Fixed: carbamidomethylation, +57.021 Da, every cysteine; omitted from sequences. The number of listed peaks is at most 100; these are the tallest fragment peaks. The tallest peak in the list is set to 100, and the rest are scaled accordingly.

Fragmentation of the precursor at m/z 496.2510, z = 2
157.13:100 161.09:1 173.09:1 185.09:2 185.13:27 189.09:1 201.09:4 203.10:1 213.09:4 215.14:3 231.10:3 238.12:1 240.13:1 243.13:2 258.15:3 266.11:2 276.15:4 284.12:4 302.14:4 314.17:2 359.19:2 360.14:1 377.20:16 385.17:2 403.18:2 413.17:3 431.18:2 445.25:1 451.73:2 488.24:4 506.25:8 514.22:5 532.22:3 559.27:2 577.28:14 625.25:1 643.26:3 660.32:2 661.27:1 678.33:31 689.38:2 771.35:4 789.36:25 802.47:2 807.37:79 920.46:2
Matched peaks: 276.15 (y2), 377.20 (y3), 506.25 (y4), 577.28 (y5), 678.33 (y6), 807.37 (y7), 920.46 (y8), 185.13 (b2), 314.17 (b3), 258.15 (y2-H2O), 359.19 (y3-H2O), 488.24 (y4-H2O), 559.27 (y5-H2O), 660.32 (y6-H2O), 789.36 (y7-H2O), 451.73 (y8-H2O²⁺), 157.13 (a2), 173.09 (internal-TA), 201.09 (internal-AE), 203.10 (internal-ET-CO), 213.09 (internal-ET-H2O), 215.14 (internal-IE-CO), 231.10 (internal-ET), 243.13 (internal-IE), 284.12 (internal-ETA-H2O), 302.14 (internal-ETA), 360.14 (internal-ETE), 403.18 (internal-TAET), 431.18 (internal-ETAE)
ID: AIETAETEK [99%]
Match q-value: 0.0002
Protein: ATP synthase subunit b (atpF, O67526)
Residues: 101-109
Taxon: Aquifex aeolicus
Measured neutral mass: 990.487 Da
Termini: one end was not made by the enzyme
Order not fixed by the main ion series: E8-K9

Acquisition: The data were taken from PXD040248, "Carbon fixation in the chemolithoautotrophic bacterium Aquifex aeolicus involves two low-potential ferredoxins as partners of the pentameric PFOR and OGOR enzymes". The sample material stems from Aquifex aeolicus. Digested with trypsin. Which instrument and fragmentation? Q Exactive and HCD.